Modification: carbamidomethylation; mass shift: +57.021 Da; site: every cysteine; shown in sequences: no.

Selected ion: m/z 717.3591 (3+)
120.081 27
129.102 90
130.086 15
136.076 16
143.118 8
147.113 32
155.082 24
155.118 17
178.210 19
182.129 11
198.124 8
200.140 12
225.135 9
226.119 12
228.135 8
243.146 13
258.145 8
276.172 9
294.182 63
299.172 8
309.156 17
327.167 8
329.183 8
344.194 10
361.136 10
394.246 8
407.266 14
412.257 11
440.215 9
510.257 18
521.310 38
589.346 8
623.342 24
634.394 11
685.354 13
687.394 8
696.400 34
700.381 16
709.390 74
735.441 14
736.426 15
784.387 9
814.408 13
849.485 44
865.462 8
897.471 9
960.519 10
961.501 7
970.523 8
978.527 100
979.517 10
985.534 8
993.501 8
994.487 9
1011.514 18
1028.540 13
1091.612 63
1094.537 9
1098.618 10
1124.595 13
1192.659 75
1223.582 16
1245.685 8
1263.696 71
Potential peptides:
1. (ac)-VDLT(ph)KKAT(ph)IENTINIFK	99%
Formula: C90H154N22O34P2 | Monoisotopic mass: 2149.0473 Da | Explained intensity: 45% | Precursor neutral mass: 2149.055 Da
Fragment ions:
147.113  y1
294.182  y2
407.266  y3
521.310  y4
634.394  y5
735.441  y6
849.485  y7
978.527  y8
1091.612  y9
129.102  y1-H2O
130.086  y1-NH3
276.172  y2-H2O
960.519  y8-H2O
1245.685  y11-H3PO4
623.342  y11-H3PO4 2+
687.394  y12-H3PO4 2+
329.183  NTI internal
120.081  F immonium
979.517  y8 isotope

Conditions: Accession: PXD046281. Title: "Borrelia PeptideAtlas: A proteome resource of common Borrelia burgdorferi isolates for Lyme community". The specimen is from Borreliella burgdorferi. Conditions of this sample: run type: fraction series; strain: B31-5A4; extract: total proteome, high pH reversed-phase fractionation; fraction: fraction 10.